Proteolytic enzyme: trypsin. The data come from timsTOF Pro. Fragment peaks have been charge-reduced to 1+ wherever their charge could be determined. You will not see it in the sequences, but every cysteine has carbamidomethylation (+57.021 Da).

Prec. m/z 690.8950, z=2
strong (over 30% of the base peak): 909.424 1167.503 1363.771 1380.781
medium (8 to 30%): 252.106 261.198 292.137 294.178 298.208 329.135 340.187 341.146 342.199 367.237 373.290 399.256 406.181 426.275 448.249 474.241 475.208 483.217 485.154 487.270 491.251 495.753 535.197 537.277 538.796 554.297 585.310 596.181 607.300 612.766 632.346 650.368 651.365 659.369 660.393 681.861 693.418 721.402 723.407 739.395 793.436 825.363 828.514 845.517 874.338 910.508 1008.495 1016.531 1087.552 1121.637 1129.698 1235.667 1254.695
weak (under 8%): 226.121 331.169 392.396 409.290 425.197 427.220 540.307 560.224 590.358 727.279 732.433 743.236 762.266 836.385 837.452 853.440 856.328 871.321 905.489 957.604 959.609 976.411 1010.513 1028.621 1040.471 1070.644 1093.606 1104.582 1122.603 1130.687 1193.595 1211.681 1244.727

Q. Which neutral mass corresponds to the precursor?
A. Neutral mass: 1379.775 Da; formula: (m/z − 1.00728) × 2.

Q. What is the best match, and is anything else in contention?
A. HNTALLAATDLLK - firm

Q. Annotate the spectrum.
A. 252.106 -> b2+, 406.181 -> b4-H2O+, 495.753 -> b10-H2O++, 537.277 -> b5+, 632.346 -> b6-H2O+, 650.368 -> b6+, 660.393 -> y6+, 721.402 -> b7+, 957.604 -> y9+, 1008.495 -> b10+, 1028.621 -> y10+, 1104.582 -> b11-NH3+, 1129.698 -> y11+, 1380.781 -> prec+

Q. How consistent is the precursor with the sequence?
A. -1.3 ppm, based on a calculated m/z of 690.8959.

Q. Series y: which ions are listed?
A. y6, y9, y10 and y11.